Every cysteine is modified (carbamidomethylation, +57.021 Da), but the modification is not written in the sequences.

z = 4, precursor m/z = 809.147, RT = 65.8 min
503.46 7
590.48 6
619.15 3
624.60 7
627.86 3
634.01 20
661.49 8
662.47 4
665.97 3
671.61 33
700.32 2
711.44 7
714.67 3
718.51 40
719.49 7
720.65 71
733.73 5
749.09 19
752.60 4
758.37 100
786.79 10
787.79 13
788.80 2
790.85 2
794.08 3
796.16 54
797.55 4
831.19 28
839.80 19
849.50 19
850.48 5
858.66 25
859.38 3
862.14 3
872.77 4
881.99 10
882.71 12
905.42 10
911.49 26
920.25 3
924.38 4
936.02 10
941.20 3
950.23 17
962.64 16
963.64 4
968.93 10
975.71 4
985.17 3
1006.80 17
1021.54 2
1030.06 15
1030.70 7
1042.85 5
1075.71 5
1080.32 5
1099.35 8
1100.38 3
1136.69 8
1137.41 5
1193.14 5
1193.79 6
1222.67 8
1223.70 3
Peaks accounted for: 503.46 is y5; 590.48 is y6 +S; 661.49 is y7 +A; 718.51 is y8 +G; 849.50 is y9 +M; 962.64 is y10 +I; 1075.71 is y11 +I; 1222.67 is y12 +F; 787.79 is y15++ +THI; 975.71 is b8; 831.19 is b14++; 950.23 is b16++ +TH; 634.01 is b16+++; 1006.80 is b17++ +I; 671.61 is b17+++; 1080.32 is b18++ +F; 720.65 is b18+++; 1136.69 is b19++ +I; 758.37 is b19+++; 1193.14 is b20++ +I; 796.16 is b20+++; 839.80 is b21+++ +M; 858.66 is b22+++ +G; 911.49 is b24+++ +AS; 968.93 is b26+++ +GD; 1030.06 is b28+++ +LA; 662.47 is y7 iso1; 719.49 is y8 iso1; 850.48 is y9 iso1; 963.64 is y10 iso1; 1223.70 is y12 iso1
Peptide matches:
- REELFQGDAFHQSDTHIFIIMGASGDLAK: confident, 99%
Calculated monoisotopic mass: 3232.5611 Da
Explained intensity: 77%
Taxon: Homo sapiens
Observed mass: 3232.559 Da
Order not shown by the fragments: R1-D8, A9-D14, T15-H16, G25-D26, L27-A28

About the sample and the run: Taxonomy: Homo sapiens. Proteins were digested with trypsin. Note that the data were acquired on LTQ Orbitrap with CID fragmentation. Low-resolution MS/MS; allow 0.5 m/z on fragment masses.